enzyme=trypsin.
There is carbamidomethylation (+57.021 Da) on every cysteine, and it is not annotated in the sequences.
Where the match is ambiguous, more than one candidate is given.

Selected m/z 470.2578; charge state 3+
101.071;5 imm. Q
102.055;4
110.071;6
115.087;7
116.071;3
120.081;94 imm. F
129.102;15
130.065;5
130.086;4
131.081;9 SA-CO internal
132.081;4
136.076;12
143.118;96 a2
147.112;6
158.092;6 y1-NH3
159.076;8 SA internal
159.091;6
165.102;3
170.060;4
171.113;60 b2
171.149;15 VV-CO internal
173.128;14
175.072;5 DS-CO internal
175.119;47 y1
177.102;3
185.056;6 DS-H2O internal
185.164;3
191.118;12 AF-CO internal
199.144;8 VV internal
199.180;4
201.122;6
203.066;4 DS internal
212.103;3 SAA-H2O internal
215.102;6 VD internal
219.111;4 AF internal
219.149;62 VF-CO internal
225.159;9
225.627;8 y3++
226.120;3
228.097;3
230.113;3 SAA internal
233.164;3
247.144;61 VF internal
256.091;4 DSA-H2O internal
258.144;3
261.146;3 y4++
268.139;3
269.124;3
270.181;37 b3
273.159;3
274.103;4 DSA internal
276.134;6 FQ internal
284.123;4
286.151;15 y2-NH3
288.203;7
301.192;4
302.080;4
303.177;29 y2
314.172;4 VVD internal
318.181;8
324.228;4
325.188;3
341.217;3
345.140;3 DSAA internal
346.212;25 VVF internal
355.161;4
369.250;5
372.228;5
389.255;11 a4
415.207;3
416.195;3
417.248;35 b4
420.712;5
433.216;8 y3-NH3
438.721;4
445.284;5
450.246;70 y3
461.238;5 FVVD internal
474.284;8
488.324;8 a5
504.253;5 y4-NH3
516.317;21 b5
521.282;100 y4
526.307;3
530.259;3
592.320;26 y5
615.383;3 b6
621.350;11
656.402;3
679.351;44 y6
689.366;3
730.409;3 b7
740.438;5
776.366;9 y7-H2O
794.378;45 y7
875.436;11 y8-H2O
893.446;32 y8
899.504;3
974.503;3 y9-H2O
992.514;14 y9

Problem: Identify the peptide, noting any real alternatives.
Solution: AVVFVVDSAAFQR
Certainty: 0.99

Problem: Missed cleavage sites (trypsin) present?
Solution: The peptide contains none.

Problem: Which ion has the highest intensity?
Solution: The m/z 521.282 peak is y4, meaning the last 4 residues (AFQR), charge 1+.

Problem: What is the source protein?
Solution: Signal recognition particle receptor subunit beta (Srprb, P47758), residues 136 to 148.